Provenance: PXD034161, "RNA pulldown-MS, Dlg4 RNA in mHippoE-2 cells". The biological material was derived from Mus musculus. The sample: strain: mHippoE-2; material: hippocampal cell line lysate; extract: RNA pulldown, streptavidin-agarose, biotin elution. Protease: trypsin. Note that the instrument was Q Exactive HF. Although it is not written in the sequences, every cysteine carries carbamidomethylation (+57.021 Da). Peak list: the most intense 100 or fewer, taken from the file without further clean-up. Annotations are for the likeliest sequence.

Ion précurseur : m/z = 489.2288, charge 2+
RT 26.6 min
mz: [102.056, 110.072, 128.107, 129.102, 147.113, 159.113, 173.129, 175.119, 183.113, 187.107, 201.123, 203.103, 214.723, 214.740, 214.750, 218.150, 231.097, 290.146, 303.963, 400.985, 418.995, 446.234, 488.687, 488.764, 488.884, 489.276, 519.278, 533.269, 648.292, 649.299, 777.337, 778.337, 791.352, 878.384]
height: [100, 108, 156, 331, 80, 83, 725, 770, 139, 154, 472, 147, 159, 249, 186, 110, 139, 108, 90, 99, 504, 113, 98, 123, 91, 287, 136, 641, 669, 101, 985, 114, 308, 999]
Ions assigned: 175.119 [y1 +R] | 290.146 [y2 +D] | 446.234 [y4 +GV] | 533.269 [y5 +S] | 648.292 [y6 +D] | 777.337 [y7 +E] | 878.384 [y8 +T] | 201.123 [b2 +VT] | 183.113 [b2-H2O] | 173.129 [a2] | 203.103 [int. TE-CO] | 231.097 [int. TE] | 102.056 [Imm-E] | 649.299 [y6 isotope] | 778.337 [y7 isotope]
Call: VTEDSGVDR
P(correct): 99%
Modified residues: none; Chemical formula: C38H64N12O18; Calculated mass: 976.4462 Da; Explained intensity: 65%; Cleavages seen: 7 of 8; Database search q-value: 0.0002; Protein: Latent-transforming growth factor beta-binding protein 1 (Ltbp1, Q8CG19); Protein positions: 1323-1331; Order not fixed by the main ion series: G6-V7